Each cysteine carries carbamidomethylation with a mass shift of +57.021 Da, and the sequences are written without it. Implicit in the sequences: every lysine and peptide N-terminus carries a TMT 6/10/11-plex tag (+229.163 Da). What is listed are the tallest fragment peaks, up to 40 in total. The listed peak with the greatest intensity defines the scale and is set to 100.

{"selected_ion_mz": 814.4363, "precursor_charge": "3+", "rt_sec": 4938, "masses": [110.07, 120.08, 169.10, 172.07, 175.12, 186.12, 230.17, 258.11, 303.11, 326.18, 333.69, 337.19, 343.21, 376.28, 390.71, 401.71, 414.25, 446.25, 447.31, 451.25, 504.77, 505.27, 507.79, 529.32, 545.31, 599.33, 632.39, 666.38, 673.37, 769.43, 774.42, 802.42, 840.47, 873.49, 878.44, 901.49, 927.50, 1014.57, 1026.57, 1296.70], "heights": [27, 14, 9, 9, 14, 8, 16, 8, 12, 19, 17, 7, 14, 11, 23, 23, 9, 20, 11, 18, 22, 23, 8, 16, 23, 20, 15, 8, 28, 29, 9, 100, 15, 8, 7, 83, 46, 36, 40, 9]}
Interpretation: TDVQEVIMGNVVSAGLGQAPAR
Confidence in the match: 99%
Calculated monoisotopic mass: 2440.2947 Da
Mass error: -3.1 ppm
Explained intensity: 72%
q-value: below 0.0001
From protein: Acetyl-CoA acetyltransferase 1, isoform A (Acat1, Q9W3N9)
Position in protein: 67-88
Observed mass: 2440.287 Da
Annotated peaks:
internal-AP	169.10
internal-GN	172.07
y1+	175.12
tag ion	230.17
internal-QE	258.11
internal-MGN	303.11
y3-NH3+	326.18
y3+	343.21
y4+	414.25
b2+	446.25
y11-NH3++	505.27
b3+	545.31
y6+	599.33
b4+	673.37
y8+	769.43
a5+	774.42
b5+	802.42
y9+	840.47
a6+	873.49
b6+	901.49
y10+	927.50
b7+	1014.57
y11+	1026.57
y14+	1296.70

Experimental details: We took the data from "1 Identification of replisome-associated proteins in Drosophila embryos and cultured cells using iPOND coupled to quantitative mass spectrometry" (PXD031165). Derived from Drosophila melanogaster. The sample: extract: iPOND streptavidin pull-down of EdU-labelled nascent chromatin; multiplexed conditions: EdU pulse and thymidine chase replicates. Protein cleavage by trypsin. How were the ions fragmented? By HCD.